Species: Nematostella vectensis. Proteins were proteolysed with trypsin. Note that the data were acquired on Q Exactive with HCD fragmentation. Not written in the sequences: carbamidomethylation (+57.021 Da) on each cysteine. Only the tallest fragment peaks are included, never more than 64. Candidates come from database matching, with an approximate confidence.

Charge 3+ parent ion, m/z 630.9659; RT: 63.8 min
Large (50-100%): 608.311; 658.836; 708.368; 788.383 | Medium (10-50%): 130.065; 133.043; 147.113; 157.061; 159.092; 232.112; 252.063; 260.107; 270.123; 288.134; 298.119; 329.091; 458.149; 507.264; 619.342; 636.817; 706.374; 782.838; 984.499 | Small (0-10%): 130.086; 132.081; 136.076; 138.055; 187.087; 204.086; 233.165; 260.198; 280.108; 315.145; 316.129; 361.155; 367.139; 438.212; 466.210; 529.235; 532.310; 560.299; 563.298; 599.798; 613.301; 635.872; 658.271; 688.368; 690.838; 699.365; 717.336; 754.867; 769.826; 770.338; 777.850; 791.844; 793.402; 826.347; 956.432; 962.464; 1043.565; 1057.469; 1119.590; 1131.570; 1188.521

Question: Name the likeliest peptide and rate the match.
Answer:
1. EWCVTPRPTSCEQLK (confidence 0.99)

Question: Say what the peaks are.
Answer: y1 at 147.113, y2 at 260.198, y8 at 962.464, y10²⁺ at 608.311, y11²⁺ at 658.836, y12²⁺ at 708.368, y13²⁺ at 788.383, b2 at 316.129, y1-NH3 at 130.086, y10-NH3²⁺ at 599.798, y12-H2O²⁺ at 699.365, b2-H2O at 298.119, b3-H2O at 458.149, b5-H2O at 658.271, a2 at 288.134, internal CV-CO at 232.112, internal CV at 260.107, internal CVT at 361.155, C(cam) immonium at 133.043, W immonium at 159.092

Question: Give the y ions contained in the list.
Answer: y1, y2, y8, y10, y11, y12 and y13.

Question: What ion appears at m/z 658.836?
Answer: The signal at m/z 658.836 is annotated y11²⁺: the last 11 residues (TPRPTSCEQLK), charge 2+.

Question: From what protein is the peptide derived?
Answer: Kazal-like domain-containing protein (NEMVEDRAFT_v1g205537, A7S1Y8), residues 404 to 418.

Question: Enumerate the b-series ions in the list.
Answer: b2.